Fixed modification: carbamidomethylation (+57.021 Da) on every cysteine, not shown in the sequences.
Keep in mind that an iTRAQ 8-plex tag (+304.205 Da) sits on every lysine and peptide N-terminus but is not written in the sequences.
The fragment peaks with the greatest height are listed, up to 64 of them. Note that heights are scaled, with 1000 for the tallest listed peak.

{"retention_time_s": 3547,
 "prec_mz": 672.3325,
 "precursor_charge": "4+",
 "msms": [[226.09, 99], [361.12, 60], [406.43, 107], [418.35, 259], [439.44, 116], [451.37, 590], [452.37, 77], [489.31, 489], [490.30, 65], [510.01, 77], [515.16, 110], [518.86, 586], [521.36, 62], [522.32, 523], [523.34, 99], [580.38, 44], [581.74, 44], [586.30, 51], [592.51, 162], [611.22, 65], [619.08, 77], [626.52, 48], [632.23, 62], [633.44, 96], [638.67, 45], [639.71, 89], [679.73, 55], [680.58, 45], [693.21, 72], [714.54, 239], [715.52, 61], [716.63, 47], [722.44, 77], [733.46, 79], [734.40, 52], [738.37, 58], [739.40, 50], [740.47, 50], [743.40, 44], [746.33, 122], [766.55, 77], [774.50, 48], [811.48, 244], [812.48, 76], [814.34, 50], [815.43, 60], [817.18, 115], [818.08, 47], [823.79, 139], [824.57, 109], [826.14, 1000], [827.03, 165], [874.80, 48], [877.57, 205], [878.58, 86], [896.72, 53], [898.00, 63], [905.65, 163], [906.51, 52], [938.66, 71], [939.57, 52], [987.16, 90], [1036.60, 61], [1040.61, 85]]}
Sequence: IAPQYYDM[Oxidation]SNFPQCEAK
Chance of being right: 99%
Modifications: oxidation on M8
Molecular formula: C105[13C]14H180N28[15N]2O36S2
Monoisotopic mass: 2685.3028 Da
Error: -0.7 ppm
Intensity explained: 71%
Bond coverage: 11 of 16
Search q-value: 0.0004
From protein: RNA helicase (Dhx15, D3ZD97)
Peak identities: 826.14 b11²⁺, 451.37 y1, 518.86 y6²⁺, 522.32 y2, 489.31 b2, 418.35 b1, 811.48 y4, 714.54 b4, 877.57 b5, 905.65 y12²⁺, 592.51 y7²⁺, 823.79 y11²⁺, 439.44 b5²⁺, 817.18 b11-H2O²⁺, 406.43 y4²⁺, 523.34 y2 isotope, 633.44 y3-H2O, 987.16 y13²⁺, 878.58 b5 isotope, 1040.61 b6, 766.55 y10²⁺, 452.37 y1 isotope, 812.48 y4 isotope, 938.66 b13²⁺, 490.30 b2 isotope, 1036.60 y6, 715.52 b4 isotope, 743.40 b10-H2O²⁺

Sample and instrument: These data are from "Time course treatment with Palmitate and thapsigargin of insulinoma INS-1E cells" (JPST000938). organism=Rattus rattus. The proteins had been digested by trypsin. Mass spectrometer: LTQ Orbitrap Velos. Fragmentation method: CID. Fragment tolerance: 0.5 m/z.